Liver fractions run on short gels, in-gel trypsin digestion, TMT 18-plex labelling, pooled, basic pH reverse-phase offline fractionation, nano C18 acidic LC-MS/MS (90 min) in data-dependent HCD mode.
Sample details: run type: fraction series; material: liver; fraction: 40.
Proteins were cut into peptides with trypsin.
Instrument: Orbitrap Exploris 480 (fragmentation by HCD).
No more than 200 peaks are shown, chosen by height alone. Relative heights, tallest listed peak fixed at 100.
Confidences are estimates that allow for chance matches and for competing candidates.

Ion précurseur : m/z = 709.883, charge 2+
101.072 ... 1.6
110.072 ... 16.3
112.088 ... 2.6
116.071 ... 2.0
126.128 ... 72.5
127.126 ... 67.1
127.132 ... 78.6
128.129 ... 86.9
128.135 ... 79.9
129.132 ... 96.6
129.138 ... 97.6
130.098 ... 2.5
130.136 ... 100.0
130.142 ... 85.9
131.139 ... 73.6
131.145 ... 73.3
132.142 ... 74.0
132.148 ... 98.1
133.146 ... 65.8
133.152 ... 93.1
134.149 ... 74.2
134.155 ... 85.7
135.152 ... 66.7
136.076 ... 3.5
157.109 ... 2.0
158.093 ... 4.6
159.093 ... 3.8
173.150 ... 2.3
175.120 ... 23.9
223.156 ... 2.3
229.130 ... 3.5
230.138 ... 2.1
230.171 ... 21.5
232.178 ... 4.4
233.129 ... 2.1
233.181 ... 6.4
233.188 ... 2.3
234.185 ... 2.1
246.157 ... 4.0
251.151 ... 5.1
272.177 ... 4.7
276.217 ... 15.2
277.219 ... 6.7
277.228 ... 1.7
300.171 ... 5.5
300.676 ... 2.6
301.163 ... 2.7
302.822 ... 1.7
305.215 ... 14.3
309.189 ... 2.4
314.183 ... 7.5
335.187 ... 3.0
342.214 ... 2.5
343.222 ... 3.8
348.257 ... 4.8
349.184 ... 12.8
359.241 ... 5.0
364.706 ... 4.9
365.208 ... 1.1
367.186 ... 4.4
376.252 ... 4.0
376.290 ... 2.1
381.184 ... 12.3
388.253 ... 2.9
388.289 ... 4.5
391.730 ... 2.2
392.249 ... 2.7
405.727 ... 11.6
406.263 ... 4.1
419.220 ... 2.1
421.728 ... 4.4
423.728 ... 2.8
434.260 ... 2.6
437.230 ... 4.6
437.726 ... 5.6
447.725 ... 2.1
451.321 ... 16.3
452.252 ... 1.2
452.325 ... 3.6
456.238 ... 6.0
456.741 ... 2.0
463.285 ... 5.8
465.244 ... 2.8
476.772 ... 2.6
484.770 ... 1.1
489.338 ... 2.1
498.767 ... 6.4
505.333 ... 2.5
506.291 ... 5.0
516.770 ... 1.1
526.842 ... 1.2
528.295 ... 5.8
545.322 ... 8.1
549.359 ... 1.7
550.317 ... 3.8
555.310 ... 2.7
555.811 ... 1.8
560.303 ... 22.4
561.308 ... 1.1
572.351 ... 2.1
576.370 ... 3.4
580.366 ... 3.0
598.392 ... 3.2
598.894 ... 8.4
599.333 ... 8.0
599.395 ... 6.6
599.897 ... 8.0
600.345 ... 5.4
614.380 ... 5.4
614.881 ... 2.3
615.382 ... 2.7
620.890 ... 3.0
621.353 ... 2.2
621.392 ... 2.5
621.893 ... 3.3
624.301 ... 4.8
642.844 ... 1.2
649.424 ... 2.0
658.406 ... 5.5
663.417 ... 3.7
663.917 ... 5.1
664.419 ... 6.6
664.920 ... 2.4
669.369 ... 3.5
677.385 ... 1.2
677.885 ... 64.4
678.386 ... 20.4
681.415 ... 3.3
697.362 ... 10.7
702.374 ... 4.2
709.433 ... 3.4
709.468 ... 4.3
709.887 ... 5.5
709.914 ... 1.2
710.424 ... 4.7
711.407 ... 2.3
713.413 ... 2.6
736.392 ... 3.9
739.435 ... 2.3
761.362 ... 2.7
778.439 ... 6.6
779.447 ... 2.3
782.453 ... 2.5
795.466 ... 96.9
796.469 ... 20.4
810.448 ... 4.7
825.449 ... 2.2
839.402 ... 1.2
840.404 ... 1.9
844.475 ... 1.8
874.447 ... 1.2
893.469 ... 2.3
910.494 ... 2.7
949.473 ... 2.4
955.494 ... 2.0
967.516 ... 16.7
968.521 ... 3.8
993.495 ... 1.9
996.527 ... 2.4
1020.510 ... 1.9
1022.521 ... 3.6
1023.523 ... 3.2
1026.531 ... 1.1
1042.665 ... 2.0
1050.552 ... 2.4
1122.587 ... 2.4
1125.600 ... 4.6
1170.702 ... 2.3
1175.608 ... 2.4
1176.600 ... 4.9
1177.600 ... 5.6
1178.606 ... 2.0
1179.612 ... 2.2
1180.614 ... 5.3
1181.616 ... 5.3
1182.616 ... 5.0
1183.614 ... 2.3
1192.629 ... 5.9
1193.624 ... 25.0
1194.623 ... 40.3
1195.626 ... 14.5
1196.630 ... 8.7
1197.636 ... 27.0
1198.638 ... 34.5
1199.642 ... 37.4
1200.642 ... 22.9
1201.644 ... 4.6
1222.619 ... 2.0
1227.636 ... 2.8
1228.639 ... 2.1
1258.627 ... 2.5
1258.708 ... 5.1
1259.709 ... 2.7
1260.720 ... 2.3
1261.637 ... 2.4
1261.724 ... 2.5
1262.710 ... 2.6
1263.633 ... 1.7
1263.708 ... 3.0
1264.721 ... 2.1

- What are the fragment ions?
  130.136  tag reporter
132.148  tag reporter
129.138  tag reporter
795.466  y_6
129.132  tag reporter
133.152  tag reporter
128.129  tag reporter
130.142  tag reporter
134.155  tag reporter
128.135  tag reporter
127.132  tag reporter
134.149  tag reporter
132.142  tag reporter
131.139  tag reporter
131.145  tag reporter
126.128  tag reporter
127.126  tag reporter
135.152  tag reporter
133.146  tag reporter
677.885  precursor-64^2
175.120  y_1
560.303  b_3-64
796.469  y_6 M+1
678.386  precursor-64^2 M+1
967.516  y_8
110.072  immonium H
305.215  tag ion
381.184  b_4^2
697.362  b_4-64
545.322  y_4
778.439  y_6-17
528.295  y_4-17
437.726  b_5^2
709.887  precursor^2
658.406  y_5
359.241  y_3
624.301  b_3
810.448  b_5-64
437.230  int HLW
158.093  y_1-17
246.157  y_2
159.093  immonium W
968.521  y_8 M+1
550.317  int HLWI
229.130  y_2-17
910.494  y_7
761.362  b_4
112.088  immonium R-17
342.214  y_3-17
996.527  b_6-64
893.469  y_7-17
779.447  y_6-17 M+1
157.109  y_1-18
452.252  b_1
874.447  b_5
561.308  b_3-64 M+1

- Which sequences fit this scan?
  (tmtpro)-M(ox)GDHLWIAR - firm

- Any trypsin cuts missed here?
  No, none.

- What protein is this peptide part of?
  Glutamine synthetase (Glul, P15105), residues 214 to 222.

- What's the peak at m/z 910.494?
  The ion at m/z 910.494 is y_7, corresponding to the last 7 residues (DHLWIAR), charge 1+.

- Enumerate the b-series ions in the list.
  b1, b3, b4 and b5.